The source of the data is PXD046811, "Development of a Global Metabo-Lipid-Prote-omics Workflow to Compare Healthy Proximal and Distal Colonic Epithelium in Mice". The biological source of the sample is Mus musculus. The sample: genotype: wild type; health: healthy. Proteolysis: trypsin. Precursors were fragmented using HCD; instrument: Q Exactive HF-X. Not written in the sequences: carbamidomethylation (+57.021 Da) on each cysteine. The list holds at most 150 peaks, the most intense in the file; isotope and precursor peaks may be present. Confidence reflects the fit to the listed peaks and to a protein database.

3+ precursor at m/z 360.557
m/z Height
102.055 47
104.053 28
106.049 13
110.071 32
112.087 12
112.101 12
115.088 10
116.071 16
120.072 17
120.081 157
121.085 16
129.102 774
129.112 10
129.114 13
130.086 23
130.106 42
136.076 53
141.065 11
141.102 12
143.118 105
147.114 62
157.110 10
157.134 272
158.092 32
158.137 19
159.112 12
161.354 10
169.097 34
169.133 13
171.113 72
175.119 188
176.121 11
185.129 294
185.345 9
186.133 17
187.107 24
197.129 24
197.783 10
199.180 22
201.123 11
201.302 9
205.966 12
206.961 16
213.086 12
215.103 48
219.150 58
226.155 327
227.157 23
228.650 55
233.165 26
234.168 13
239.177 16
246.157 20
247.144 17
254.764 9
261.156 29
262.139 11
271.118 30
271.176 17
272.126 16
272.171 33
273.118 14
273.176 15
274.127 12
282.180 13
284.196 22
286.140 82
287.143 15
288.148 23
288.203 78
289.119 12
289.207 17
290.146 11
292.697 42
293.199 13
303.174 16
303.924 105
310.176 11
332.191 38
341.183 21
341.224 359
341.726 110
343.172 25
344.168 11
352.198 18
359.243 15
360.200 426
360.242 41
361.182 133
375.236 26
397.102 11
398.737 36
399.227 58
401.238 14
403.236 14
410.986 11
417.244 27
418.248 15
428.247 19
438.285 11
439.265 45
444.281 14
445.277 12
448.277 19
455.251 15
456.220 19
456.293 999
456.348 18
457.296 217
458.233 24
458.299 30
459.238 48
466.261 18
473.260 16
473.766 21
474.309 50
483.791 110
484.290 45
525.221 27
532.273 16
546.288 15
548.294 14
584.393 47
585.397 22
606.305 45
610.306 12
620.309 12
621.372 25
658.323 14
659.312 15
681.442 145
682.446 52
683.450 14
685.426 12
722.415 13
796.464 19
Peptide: LAVDPKPAIR
Assignment confidence: 0.99
Other contenders: none found
Elemental formula: C49H86N14O13
Explained intensity: 56%
Bonds covered: 8 of 9
Identified fragments:
112.087: imm R-NH3
129.114: imm R
141.102: internal PA-CO
143.118: internal AV-CO
157.110: y(1)-H2O+
157.134: a(2)+
158.092: y(1)-NH3+
158.137: a(2)+ isotope
169.097: internal PA
171.113: internal AV
175.119: y(1)+
176.121: y(1)+ isotope
185.129: b(2)+
186.133: b(2)+ isotope
187.107: internal VD-CO
213.086: internal DP
215.103: internal VD
226.155: internal PK
227.157: internal PK isotope
228.650: y(4)++
271.176: y(2)-NH3+
282.180: internal PAI
284.196: b(3)+
286.140: internal AVD
287.143: internal AVD isotope
288.203: y(2)+
289.207: y(2)+ isotope
292.697: y(5)++
293.199: y(5)++ isotope
341.183: internal DPK
341.224: y(6)++
341.726: y(6)++ isotope
398.737: y(7)++
399.227: b(4)+
438.285: y(4)-H2O+
439.265: y(4)-NH3+
448.277: y(8)++
456.293: y(4)+
457.296: y(4)+ isotope
458.299: y(4)+ 2nd isotope
483.791: y(9)++
484.290: y(9)++ isotope
584.393: y(5)+
585.397: y(5)+ isotope
681.442: y(6)+
682.446: y(6)+ isotope
683.450: y(6)+ 2nd isotope
796.464: y(7)+